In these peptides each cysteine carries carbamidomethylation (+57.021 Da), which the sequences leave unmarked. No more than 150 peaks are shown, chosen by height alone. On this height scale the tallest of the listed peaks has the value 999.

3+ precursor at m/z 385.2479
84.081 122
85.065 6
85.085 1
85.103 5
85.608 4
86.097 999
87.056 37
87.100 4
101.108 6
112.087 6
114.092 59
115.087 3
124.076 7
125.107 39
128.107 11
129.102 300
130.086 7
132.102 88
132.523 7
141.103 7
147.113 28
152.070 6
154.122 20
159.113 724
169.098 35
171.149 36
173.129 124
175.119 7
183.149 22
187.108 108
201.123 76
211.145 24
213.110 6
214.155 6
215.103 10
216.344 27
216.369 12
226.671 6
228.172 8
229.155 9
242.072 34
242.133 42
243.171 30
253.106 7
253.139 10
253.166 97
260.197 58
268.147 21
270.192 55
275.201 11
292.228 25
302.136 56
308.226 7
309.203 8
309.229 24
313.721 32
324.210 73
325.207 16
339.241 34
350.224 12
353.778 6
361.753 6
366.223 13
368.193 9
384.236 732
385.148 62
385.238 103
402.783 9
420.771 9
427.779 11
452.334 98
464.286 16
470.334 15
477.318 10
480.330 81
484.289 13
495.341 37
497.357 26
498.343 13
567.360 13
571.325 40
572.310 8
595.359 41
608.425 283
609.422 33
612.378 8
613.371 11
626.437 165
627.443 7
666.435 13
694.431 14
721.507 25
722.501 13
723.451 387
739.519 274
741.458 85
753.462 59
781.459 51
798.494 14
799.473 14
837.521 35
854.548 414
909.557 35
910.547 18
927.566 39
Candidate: LSVDLRPLKI (high, 99%)
Calculated mass: 1152.7230 Da; Bond coverage: 8 of 9; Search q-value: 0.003; Source protein: Myosin-binding protein C, slow-type (Mybpc1, A0A571BEN1); Location: 413-422; Organism: Mus musculus; Neutral mass: 1152.722 Da; Order taken from the database: L1-S2
Fragment matches:
immonium K-NH3: 84.08
immonium K-NH3 isotope: 85.09
immonium L/I: 86.10
immonium L/I isotope: 87.10
immonium K: 101.11
immonium R-NH3: 112.09
y1-H2O: 114.09
y1: 132.10
internal SV-CO: 159.11
internal SV-H2O: 169.10
a2: 173.13
internal PL-CO: 183.15
internal SV: 187.11
b2: 201.12
internal PL: 211.15
internal VD: 215.10
y2-NH3: 243.17
y2: 260.20
internal LR: 270.19
internal SVD: 302.14
y5^2: 313.72
internal PLK: 339.24
y6-NH3^2: 361.75
y7^2: 427.78
y4: 470.33
internal LRPL: 480.33
internal VDLR: 484.29
internal RPLK: 495.34
y5: 626.44
y5 isotope: 627.44
y6: 739.52
a7: 753.46
b7: 781.46
y7-NH3: 837.52
y7: 854.55

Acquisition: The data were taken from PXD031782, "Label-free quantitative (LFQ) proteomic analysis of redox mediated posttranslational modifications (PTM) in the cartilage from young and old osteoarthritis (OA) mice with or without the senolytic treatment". organism=Mus musculus. Sample conditions: strain: C57BL/6; material: knee joint cartilage; health: osteoarthritis (anterior cruciate ligament transection). The sample was digested using trypsin. Mass spectrometer used: Q Exactive HF.